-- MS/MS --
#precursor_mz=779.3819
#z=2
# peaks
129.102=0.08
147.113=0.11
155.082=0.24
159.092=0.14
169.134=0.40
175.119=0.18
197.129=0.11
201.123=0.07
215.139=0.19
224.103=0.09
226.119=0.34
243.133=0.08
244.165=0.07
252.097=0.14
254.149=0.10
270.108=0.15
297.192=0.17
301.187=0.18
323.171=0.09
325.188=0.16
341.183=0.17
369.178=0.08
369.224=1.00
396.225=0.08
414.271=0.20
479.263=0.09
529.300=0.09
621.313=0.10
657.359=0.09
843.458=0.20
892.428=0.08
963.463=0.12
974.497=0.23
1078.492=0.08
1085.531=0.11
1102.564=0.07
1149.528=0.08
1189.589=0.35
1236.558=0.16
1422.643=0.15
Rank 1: N[Deamidated]GPVSQMSVQDLGPK [98%]
Modifications: deamidation on N1
Chemical formula: C65H108N18O24S
Explained intensity: 37%
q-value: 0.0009
Protein match: SFRICE_025406 (SFRICE_025406, A0A2H1VNN2)
Protein positions: 31-45
Protein's organism: Spodoptera frugiperda
Observed mass: 1556.749 Da
Order not fixed by the main ion series: N1-P3, S8-V9
Annotated peaks:
- 129.102: y1-H2O
- 147.113: y1
- 244.165: y2
- 252.097: b3-H2O
- 254.149: int. GPV
- 270.108: b3
- 301.187: y3
- 341.183: a4
- 369.178: b4
- 414.271: y4
- 529.300: y5
- 657.359: y6
- 843.458: y8
- 974.497: y9
- 1085.531: y10-NH3
- 1102.564: y10
- 1189.589: y11

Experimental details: Organisms in this study: Spodoptera frugiperda and Trichoplusia ni. Enzymatic digestion was performed using trypsin. The software merged each recognised isotope cluster into one peak at charge 1.